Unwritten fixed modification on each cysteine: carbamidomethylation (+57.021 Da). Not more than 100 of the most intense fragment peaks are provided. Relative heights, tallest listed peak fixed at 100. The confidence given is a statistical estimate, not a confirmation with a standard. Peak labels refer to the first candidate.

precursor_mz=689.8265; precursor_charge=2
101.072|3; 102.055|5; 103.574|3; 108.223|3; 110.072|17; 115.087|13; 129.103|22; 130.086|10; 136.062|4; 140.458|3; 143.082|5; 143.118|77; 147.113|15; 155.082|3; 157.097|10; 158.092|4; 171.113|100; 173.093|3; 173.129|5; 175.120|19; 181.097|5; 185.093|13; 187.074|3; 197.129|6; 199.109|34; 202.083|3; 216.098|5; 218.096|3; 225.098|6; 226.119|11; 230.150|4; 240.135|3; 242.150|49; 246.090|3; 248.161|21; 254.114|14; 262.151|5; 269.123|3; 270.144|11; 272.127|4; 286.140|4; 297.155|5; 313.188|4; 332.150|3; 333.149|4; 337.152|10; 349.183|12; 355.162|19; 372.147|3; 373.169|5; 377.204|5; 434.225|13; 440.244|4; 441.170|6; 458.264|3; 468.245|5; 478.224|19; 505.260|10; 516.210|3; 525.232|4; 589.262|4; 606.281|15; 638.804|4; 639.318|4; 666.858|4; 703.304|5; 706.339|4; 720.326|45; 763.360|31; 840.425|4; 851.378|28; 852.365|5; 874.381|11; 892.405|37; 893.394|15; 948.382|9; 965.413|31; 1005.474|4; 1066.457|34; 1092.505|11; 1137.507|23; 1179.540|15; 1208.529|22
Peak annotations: y1 175.120; y2 262.151; y3 349.183; y4 478.224; y5 606.281; y6 720.326; y7 851.378; y8 965.413; y9 1066.457; y10 1137.507; y11 1208.529; b2 171.113; b3 242.150; b4 313.188; y1-NH3 158.092; y3-NH3 332.150; y5-NH3 589.262; y6-NH3 703.304; y8-NH3 948.382; a2 143.118; int AA-CO 115.087; int AA 143.082; int AT-H2O 155.082; int AT 173.093; int TN 216.098; int NM-CO 218.096; int NM 246.090; immonium Q 101.072; immonium E 102.055
Peptide matches:
  AVAATNMNQESSR	firm, 99%
Formula: C53H91N19O22S | Precursor error: +5.6 ppm | Explained intensity: 53% | Bonds covered: 11 of 12 | Protein: Kinesin heavy chain (kin, P48467) | Species: Neurospora crassa | Observed mass: 1377.638 Da | Order not shown by the fragments: A1-V2

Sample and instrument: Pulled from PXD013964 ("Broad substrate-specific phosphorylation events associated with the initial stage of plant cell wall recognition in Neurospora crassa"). Sample from Neurospora crassa. The sample: strain: FGSC 2489; genotype: wild type; medium: Vogel's salts, pre-grown on 2% sucrose; treatment: D-xylose; dose: 2 mM; time: 2 minute. The digest was prepared with trypsin. Spectra from Q Exactive.